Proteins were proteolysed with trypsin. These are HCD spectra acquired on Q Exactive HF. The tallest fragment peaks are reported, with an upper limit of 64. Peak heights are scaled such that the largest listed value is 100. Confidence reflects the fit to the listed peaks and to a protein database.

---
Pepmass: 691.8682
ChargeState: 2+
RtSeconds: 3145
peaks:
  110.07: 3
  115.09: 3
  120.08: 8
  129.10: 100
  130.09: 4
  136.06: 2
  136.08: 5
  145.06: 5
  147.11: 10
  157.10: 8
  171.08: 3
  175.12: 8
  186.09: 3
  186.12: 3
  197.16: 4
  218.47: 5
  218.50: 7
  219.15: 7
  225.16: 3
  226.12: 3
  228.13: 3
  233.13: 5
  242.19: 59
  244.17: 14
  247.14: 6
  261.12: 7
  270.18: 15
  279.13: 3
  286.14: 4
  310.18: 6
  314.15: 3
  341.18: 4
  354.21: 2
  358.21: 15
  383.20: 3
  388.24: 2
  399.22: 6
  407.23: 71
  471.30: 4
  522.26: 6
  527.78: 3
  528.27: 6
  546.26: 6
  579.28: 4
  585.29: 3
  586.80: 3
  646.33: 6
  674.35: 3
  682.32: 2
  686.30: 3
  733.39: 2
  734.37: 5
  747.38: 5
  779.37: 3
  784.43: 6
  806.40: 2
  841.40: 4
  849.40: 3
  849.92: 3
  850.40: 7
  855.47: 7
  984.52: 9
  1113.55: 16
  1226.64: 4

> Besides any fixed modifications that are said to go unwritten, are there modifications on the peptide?
Yes, it is modified: carbamidomethylation on the N-terminus.

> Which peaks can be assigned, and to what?
129.10 = a1, 130.09 = y1-NH3, 147.11 = y1, 157.10 = b1, 186.09 = internal AN, 228.13 = internal IN, 242.19 = a2, 244.17 = y2, 270.18 = b2, 314.15 = internal ANQ, 341.18 = y3-NH3, 358.21 = y3, 399.22 = b3, 471.30 = y4, 784.43 = y7, 841.40 = b7, 855.47 = y8, 984.52 = y9, 1113.55 = y10, 1226.64 = y11

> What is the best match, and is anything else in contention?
{"[Carbamidomethyl]-VLEEANQAINPK": "90%"}